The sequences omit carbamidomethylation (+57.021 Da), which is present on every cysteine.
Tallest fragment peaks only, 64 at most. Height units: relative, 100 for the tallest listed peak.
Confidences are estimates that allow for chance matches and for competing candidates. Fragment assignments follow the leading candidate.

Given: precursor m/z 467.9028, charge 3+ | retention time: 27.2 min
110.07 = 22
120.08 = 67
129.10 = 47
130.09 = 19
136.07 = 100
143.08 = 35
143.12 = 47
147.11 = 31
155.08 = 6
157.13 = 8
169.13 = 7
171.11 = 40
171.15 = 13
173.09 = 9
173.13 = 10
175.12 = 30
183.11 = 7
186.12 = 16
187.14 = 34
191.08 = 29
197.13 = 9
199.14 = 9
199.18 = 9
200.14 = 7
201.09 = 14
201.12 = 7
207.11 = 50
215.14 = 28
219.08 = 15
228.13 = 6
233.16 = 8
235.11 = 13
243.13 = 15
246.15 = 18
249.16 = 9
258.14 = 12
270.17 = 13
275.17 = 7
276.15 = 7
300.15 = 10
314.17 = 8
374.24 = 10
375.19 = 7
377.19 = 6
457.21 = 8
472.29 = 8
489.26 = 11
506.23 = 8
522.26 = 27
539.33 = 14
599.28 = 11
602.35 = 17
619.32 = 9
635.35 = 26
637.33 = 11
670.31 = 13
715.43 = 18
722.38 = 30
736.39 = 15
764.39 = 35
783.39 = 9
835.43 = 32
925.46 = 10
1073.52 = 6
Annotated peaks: 147.11 [y1+] | 276.15 [y2+] | 599.28 [y5+] | 670.31 [y6+] | 783.39 [y7+] | 925.46 [y9+] | 235.11 [b2+] | 619.32 [b6+] | 129.10 [y1-H2O+] | 130.09 [y1-NH3+] | 258.14 [y2-H2O+] | 207.11 [a2+] | 314.17 [internal-IEA] | 110.07 [imm H] | 136.07 [imm Y]
Best hit: AYIEAAIAHADEK
ID confidence: firm, 99%
Lower-ranked matches: nothing close
PTMs: none | Formula: C62H96N16O21 | Calculated mass: 1400.6936 Da | Error: -5.0 ppm | Observed mass: 1400.687 Da | Residues the ladder does not order: A1-Y2, I3-E4, H9-D11
Apparently also in the isolation window: VAELFEAR, charge 2, m/z 467.75; its peaks: 171.11 [b2+] | 175.12 [y1+] | 246.15 [y2+] | 300.15 [b3+] | 375.19 [y3+] | 522.26 [y4+] | 635.35 [y5+] | 764.39 [y6+] | 835.43 [y7+]

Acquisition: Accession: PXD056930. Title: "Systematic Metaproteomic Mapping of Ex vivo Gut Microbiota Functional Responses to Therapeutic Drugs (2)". Experimental condition: organism: human gut metagenome; material: feces (ex vivo cultured gut microbiota). Digestion enzyme: trypsin. Instrument = Orbitrap Exploris 480; fragmentation = HCD.